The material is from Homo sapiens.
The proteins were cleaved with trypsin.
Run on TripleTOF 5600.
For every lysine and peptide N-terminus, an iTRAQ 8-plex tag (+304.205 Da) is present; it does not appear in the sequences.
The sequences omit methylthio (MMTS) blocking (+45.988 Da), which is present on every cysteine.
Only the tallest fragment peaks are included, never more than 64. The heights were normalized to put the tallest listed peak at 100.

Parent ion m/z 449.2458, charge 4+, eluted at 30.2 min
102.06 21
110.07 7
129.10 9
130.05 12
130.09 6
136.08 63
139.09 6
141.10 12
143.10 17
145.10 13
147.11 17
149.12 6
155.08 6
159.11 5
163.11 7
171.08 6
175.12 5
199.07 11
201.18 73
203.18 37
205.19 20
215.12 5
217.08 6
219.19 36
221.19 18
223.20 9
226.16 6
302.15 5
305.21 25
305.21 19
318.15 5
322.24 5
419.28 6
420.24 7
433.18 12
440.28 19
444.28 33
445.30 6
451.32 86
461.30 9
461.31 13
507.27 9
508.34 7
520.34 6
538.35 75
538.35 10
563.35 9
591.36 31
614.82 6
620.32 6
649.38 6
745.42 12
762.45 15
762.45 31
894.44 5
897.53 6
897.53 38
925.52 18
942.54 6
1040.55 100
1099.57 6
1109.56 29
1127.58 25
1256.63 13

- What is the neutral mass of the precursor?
  Multiplying (m/z − 1.00728) by 4 gives a neutral mass of 1792.954 Da.

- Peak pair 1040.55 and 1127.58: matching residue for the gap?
  It works out to 87.03, which fits serine (S) (residue mass 87.03).

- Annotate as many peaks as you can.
  102.06 imm. E; 136.08 imm. Y; 226.16 y1 2+; 305.21 cleaved tag; 318.15 internal-PGY; 451.32 y1; 461.31 b1; 520.34 y2-H2O; 538.35 y2; 591.36 b2-NH3; 649.38 y3-H2O; 745.42 b4-NH3; 762.45 b4; 897.53 a5; 925.52 b5; 1040.55 b6; 1109.56 b7-H2O; 1127.58 b7; 1256.63 b8

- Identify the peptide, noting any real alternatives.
  RFPGYDSESK
Confidence in the match: confident